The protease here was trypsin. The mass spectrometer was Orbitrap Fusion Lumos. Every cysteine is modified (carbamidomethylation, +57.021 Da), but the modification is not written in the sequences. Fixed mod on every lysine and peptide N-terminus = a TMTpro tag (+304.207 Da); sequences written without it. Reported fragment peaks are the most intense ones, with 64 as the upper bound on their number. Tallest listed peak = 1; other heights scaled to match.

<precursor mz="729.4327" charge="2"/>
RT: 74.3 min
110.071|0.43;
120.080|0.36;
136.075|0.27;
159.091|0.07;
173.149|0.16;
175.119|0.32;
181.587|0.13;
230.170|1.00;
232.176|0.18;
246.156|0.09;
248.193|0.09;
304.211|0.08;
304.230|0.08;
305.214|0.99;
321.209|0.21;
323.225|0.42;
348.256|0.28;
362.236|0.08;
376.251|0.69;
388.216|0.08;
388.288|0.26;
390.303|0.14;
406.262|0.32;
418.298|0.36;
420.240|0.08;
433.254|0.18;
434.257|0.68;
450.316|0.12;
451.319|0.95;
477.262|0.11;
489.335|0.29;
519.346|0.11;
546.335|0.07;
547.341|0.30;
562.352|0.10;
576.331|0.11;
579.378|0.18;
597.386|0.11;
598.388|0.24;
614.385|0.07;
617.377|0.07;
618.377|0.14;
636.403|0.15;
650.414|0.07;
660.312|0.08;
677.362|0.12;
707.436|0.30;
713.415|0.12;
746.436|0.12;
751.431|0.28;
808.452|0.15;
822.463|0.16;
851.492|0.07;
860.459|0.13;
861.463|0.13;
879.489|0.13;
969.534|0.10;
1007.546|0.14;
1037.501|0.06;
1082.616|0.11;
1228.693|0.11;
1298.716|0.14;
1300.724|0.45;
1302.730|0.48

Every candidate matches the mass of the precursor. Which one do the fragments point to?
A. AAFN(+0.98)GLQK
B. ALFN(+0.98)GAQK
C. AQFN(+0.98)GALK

Choose B, ALFN(+0.98)GAQK. Match counts for b and y ions: 6 for A, 14 for B and 4 for C.

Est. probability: 0.99
What each peak is: {"imm. F": 120.080, "tag ion": 305.214, "a(1)": 348.256, "b(1)": 376.251, "y(1)": 451.319, "b(2)": 489.335, "y(2)-NH3": 562.352, "y(2)": 579.378, "b(3)": 636.403, "y(3)": 650.414, "y(4)": 707.436, "b(4)": 751.431, "b(5)": 808.452, "y(5)": 822.463, "a(6)": 851.492, "b(6)": 879.489, "y(6)": 969.534, "b(7)": 1007.546, "y(7)": 1082.616}